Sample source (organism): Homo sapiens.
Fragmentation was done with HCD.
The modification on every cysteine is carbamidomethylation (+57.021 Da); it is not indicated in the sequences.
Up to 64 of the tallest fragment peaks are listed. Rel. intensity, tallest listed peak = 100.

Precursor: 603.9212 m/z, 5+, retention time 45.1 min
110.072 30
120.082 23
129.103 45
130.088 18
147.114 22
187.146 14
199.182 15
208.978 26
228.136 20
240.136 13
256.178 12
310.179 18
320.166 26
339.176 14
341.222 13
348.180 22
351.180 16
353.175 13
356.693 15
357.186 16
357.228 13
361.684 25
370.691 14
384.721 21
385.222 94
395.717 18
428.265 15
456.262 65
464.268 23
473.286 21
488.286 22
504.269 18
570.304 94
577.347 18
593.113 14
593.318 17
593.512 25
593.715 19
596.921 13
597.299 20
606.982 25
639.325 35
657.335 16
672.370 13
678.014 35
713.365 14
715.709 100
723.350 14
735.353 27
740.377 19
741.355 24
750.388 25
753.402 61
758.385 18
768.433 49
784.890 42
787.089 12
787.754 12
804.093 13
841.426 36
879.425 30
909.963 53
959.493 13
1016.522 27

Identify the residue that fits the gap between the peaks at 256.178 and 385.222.
The residue matching the gap of 129.044 is glutamate (E), residue mass 129.043.

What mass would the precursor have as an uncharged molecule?
Using (m/z − 1.00728) × 5, the mass is 3014.570 Da.

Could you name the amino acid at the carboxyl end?
Lysine, i.e. K.

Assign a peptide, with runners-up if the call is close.
RVEANSTLLNVHIVFEGEKEFDQNVK
Chance of being right: 99%
Could also be: none in contention

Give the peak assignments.
715.709 -> y18^3; 570.304 -> b5; 385.222 -> b3; 456.262 -> b4; 753.402 -> y19^3; 909.963 -> y15^2; 129.103 -> y1-18; 784.890 -> y13^2; 841.426 -> y14^2; 639.325 -> b6-18; 678.014 -> y17^3; 879.425 -> y7; 110.072 -> imm(H); 1016.522 -> y17^2; 735.353 -> y12^2; 320.166 -> b6-18^2; 606.982 -> y15^3; 750.388 -> y6; 741.355 -> b7-17; 120.082 -> imm(F); 464.268 -> LNVH internal; 488.286 -> y4; 147.114 -> y1; 228.136 -> LN internal; 597.299 -> y10^2; 740.377 -> b7-18; 504.269 -> y8^2; 130.088 -> y1-17; 758.385 -> b7; 657.335 -> b6; 351.180 -> NVH internal; 428.265 -> a4; 370.691 -> b7-18^2; 959.493 -> y16^2; 357.228 -> a3; 341.222 -> LLN internal; 256.178 -> b2; 787.089 -> y20^3